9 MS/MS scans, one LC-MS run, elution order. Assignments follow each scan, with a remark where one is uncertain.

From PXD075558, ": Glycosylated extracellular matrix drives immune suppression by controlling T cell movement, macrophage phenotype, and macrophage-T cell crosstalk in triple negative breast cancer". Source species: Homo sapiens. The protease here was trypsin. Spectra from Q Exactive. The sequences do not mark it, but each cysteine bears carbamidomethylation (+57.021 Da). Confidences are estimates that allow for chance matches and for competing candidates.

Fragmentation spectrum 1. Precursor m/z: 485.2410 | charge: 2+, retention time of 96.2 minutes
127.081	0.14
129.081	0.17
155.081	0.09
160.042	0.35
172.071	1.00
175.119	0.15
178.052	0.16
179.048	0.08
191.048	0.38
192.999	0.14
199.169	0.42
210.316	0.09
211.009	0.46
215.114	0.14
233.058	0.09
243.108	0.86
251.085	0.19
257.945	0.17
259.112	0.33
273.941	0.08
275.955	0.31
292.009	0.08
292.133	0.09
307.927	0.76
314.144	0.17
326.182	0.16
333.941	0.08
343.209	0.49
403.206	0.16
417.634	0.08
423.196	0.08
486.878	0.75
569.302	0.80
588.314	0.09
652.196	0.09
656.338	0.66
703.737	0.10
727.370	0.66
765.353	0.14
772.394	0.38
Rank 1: (carb)-GAAASPEPAR
Probability correct: 0.85
PTMs: carbamylation on the N-terminus
Order taken from the database: G1-A2, P6-E7, P8-A9
Ion assignments: 175.119 [y1 +R]; 343.209 [y3 +PA]; 569.302 [y5 +PE]; 656.338 [y6 +S]; 727.370 [y7 +A]; 172.071 [b2 +(carb)-GA]; 243.108 [b3 +A]; 314.144 [b4 +A]; 326.182 [y3-NH3]; 215.114 [a3]

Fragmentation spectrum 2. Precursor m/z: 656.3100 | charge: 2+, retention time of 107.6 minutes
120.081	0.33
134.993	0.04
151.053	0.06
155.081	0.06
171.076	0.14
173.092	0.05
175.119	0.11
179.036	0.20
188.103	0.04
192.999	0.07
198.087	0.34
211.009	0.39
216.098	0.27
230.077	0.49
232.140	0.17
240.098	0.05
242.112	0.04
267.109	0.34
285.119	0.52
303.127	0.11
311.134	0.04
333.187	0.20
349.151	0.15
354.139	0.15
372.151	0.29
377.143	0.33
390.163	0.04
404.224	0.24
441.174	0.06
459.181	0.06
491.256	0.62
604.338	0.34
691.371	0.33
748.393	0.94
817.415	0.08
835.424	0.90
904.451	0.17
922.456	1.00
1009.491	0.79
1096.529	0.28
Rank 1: (carb)-ATSSSSGSLSATGR
Probability correct: 0.90
PTMs: carbamylation on the N-terminus
Order taken from the database: A1-T2
Ion assignments: 175.119 [y1 +R]; 232.140 [y2 +G]; 333.187 [y3 +T]; 404.224 [y4 +A]; 491.256 [y5 +S]; 604.338 [y6 +L]; 691.371 [y7 +S]; 748.393 [y8 +G]; 835.424 [y9 +S]; 922.456 [y10 +S]; 1009.491 [y11 +S]; 1096.529 [y12 +S]; 216.098 [b2 +(carb)-AT]; 303.127 [b3 +S]; 390.163 [b4 +S]; 817.415 [y9-H2O]; 904.451 [y10-H2O]; 198.087 [b2-H2O]; 285.119 [b3-H2O]; 372.151 [b4-H2O]; 459.181 [b5-H2O]; 188.103 [a2]; 155.081 [internal AT-H2O]; 173.092 [internal AT]

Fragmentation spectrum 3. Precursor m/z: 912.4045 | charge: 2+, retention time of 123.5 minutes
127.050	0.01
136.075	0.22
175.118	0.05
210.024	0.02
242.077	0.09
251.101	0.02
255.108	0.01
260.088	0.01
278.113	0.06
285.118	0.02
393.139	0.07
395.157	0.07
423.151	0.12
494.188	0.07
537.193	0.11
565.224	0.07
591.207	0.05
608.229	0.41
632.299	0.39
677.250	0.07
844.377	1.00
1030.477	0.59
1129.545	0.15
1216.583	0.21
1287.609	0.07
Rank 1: (carb)-TDYNASVSVPDSSGPER
Probability correct: 0.90
PTMs: carbamylation on the N-terminus
Order taken from the database: T1-D2, S8-V9, P10-D11, S12-E16
Ion assignments: 175.118 [y1 +R]; 632.299 [y6]; 844.377 [y8 +PD]; 1030.477 [y10 +SV]; 1129.545 [y11 +V]; 1216.583 [y12 +S]; 1287.609 [y13 +A]; 260.088 [b2 +(carb)-TD]; 423.151 [b3 +Y]; 537.193 [b4 +N]; 608.229 [b5 +A]; 242.077 [b2-H2O]; 591.207 [b5-NH3]; 677.250 [b6-H2O]; 395.157 [a3]; 278.113 [internal YN]; 393.139 [internal DYN]; 136.075 [imm. Y]

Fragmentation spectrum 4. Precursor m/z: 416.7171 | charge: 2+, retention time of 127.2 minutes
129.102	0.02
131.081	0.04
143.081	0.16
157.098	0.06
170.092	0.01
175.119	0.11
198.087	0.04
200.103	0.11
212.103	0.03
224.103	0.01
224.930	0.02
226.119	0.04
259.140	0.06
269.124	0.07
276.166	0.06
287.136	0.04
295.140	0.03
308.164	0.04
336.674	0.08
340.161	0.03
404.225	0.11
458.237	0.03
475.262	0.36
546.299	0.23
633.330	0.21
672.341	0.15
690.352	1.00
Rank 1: (carb)-VGSAAQTR
Probability correct: 0.85
PTMs: carbamylation on the N-terminus
Order taken from the database: none
Ion assignments: 175.119 [y1 +R]; 276.166 [y2 +T]; 404.225 [y3 +Q]; 475.262 [y4 +A]; 546.299 [y5 +A]; 633.330 [y6 +S]; 690.352 [y7 +G]; 143.081 [b1 +(carb)-V]; 200.103 [b2 +G]; 287.136 [b3 +S]; 458.237 [y4-NH3]; 308.164 [y6-H2O(2+)]; 672.341 [y7-H2O]; 336.674 [y7-H2O(2+)]; 269.124 [b3-H2O]; 340.161 [b4-H2O]; 259.140 [a3]

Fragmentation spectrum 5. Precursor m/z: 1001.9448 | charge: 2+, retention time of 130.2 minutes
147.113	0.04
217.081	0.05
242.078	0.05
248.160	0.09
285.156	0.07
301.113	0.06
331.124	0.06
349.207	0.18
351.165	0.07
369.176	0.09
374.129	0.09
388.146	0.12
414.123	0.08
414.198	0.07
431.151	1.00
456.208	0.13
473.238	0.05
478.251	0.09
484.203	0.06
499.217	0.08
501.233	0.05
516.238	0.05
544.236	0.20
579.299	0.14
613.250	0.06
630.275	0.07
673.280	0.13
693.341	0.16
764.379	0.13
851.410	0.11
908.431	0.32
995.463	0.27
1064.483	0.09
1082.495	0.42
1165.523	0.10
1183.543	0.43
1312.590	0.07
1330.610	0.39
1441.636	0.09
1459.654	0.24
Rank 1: (carb)-SENGLEFTSSGSANTETTK
Probability correct: 0.85
PTMs: carbamylation on the N-terminus
Order taken from the database: S1-N3
Ion assignments: 147.113 [y1 +K]; 248.160 [y2 +T]; 349.207 [y3 +T]; 478.251 [y4 +E]; 579.299 [y5 +T]; 693.341 [y6 +N]; 764.379 [y7 +A]; 851.410 [y8 +S]; 908.431 [y9 +G]; 995.463 [y10 +S]; 1082.495 [y11 +S]; 1183.543 [y12 +T]; 1330.610 [y13 +F]; 1459.654 [y14 +E]; 374.129 [b3 +(carb)-SEN]; 431.151 [b4 +G]; 544.236 [b5 +L]; 673.280 [b6 +E]; 1064.483 [y11-H2O]; 1165.523 [y12-H2O]; 1312.590 [y13-H2O]; 1441.636 [y14-H2O]; 242.078 [b2-H2O]; 414.123 [b4-NH3]; 516.238 [a5]; 285.156 [internal NGL]; 301.113 [internal ENG]; 414.198 [internal ENGL]

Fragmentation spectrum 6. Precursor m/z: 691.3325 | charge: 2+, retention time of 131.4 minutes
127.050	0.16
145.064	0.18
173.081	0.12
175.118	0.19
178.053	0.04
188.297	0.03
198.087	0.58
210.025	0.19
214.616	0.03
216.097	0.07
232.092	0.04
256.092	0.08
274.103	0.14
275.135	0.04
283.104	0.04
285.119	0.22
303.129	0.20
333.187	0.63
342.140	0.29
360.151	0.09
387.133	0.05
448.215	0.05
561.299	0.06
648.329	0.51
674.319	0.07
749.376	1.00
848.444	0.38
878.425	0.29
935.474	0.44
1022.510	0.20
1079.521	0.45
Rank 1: (carb)-TASGSSVTSLDGTR
Probability correct: 0.90
PTMs: carbamylation on the N-terminus
Order taken from the database: T1-A2, G12-T13
Ion assignments: 175.118 [y1 +R]; 333.187 [y3 +GT]; 448.215 [y4 +D]; 561.299 [y5 +L]; 648.329 [y6 +S]; 749.376 [y7 +T]; 848.444 [y8 +V]; 935.474 [y9 +S]; 1022.510 [y10 +S]; 1079.521 [y11 +G]; 216.097 [b2 +(carb)-TA]; 303.129 [b3 +S]; 360.151 [b4 +G]; 198.087 [b2-H2O]; 285.119 [b3-H2O]; 342.140 [b4-H2O]; 275.135 [a3]; 232.092 [internal SGS]; 256.092 [internal DGT-H2O]; 274.103 [internal DGT]

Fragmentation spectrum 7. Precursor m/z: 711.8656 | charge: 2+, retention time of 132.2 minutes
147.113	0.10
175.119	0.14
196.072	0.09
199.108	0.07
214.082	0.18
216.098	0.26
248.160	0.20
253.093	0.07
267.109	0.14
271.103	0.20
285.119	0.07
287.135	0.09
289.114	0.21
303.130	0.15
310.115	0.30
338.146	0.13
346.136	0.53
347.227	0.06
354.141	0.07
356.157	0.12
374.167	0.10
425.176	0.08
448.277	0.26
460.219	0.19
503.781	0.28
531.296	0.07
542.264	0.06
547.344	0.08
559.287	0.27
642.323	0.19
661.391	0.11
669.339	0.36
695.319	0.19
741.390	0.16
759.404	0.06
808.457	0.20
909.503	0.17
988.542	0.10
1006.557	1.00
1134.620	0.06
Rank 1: (carb)-STGGAPTFNVTVTK
Probability correct: 0.90
PTMs: carbamylation on the N-terminus
Order taken from the database: S1-G3
Ion assignments: 147.113 [y1 +K]; 248.160 [y2 +T]; 347.227 [y3 +V]; 448.277 [y4 +T]; 547.344 [y5 +V]; 661.391 [y6 +N]; 808.457 [y7 +F]; 909.503 [y8 +T]; 1006.557 [y9 +P]; 503.781 [y9(2+)]; 1134.620 [y11 +GA]; 289.114 [b3 +(carb)-STG]; 346.136 [b4 +G]; 988.542 [y9-H2O]; 214.082 [b2-H2O]; 271.103 [b3-H2O]; 199.108 [internal PT]; 216.098 [internal TGG]; 287.135 [internal TGGA]; 460.219 [internal PTFN]; 559.287 [internal PTFNV]

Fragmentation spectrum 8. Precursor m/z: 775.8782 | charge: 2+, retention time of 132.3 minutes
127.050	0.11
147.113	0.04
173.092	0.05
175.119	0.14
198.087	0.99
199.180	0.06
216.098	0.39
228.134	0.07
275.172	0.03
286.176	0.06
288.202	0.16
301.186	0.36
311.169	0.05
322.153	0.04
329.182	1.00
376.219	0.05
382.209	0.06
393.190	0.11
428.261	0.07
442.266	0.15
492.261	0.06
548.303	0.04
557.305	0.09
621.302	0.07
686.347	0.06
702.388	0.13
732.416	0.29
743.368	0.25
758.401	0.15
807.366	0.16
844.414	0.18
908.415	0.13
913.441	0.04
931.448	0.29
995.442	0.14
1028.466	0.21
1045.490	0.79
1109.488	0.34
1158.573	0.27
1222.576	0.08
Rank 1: (carb)-TALINSTGEEVAM(ox)R
Probability correct: 0.90
PTMs: carbamylation on the N-terminus and oxidation on M13
Order taken from the database: T1-A2, G8-E9
Ion assignments: 175.119 [y1 +R]; 322.153 [y2 +M(ox)]; 393.190 [y3 +A]; 492.261 [y4 +V]; 621.302 [y5 +E]; 807.366 [y7 +GE]; 908.415 [y8 +T]; 995.442 [y9 +S]; 1109.488 [y10 +N]; 1222.576 [y11 +I]; 216.098 [b2 +(carb)-TA]; 329.182 [b3 +L]; 442.266 [b4 +I]; 1158.573 [b11]; 428.261 [y4-CH4SO]; 557.305 [y5-CH4SO]; 686.347 [y6-CH4SO]; 743.368 [y7-CH4SO]; 844.414 [y8-CH4SO]; 931.448 [y9-CH4SO]; 1045.490 [y10-CH4SO]; 198.087 [b2-H2O]; 311.169 [b3-H2O]; 301.186 [a3]; 228.134 [internal IN]

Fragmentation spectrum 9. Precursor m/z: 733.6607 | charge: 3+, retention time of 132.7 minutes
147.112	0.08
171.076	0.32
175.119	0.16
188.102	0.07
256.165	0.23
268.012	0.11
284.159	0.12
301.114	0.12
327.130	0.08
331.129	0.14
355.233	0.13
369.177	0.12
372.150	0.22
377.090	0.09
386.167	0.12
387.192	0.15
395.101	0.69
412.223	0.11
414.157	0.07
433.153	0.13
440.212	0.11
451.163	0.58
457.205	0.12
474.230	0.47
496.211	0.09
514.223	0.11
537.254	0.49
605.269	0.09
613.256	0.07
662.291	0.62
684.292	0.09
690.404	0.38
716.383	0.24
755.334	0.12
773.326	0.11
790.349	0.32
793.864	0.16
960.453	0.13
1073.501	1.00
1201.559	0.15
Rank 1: GDAGAP(ox)GAP(ox)GSQGAP(ox)GLQGMP(ox)GER
Probability correct: 0.40
Ion assignments: 175.119 [y1 +R]; 474.230 [y4 +P(ox)GE]; 605.269 [y5 +M]; 662.291 [y6 +G]; 790.349 [y7 +Q]; 960.453 [y9 +GL]; 1073.501 [y10 +P(ox)]; 537.254 [y10(2+)]; 1201.559 [y12 +GA]; 793.864 [y16(2+)]; 301.114 [b4]; 372.150 [b5 +A]; 613.256 [b8 +P(ox)GA]; 457.205 [y4-NH3]; 773.326 [y7-NH3]; 171.076 [internal P(ox)G]; 284.159 [internal P(ox)GL]; 386.167 [internal P(ox)GSQ]; 514.223 [internal P(ox)GSQGA]